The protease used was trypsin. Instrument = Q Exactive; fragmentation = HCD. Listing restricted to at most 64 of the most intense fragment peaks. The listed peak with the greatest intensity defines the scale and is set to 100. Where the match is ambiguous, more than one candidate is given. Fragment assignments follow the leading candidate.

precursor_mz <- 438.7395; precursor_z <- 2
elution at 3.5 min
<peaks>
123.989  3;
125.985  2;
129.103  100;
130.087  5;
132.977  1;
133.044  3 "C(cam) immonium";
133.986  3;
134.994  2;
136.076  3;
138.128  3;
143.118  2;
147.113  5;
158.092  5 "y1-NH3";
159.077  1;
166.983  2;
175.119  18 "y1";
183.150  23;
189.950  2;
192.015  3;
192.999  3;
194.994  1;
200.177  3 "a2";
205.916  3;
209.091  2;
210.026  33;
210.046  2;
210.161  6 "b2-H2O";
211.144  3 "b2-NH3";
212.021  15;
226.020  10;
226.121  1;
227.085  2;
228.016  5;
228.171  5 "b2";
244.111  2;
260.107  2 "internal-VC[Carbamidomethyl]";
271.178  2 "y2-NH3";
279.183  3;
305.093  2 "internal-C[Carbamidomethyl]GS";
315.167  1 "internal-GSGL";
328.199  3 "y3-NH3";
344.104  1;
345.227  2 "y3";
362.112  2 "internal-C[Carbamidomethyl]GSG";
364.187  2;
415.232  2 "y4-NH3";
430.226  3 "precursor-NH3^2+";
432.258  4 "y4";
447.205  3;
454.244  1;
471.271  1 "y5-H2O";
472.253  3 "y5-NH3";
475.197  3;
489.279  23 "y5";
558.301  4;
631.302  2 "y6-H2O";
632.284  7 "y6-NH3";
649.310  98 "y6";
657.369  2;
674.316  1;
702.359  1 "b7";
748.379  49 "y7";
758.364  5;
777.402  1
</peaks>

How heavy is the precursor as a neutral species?
875.464 Da, from (m/z − 1.00728) × 2.

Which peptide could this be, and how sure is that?
KVC[Carbamidomethyl]GSGLR - near certain, 99%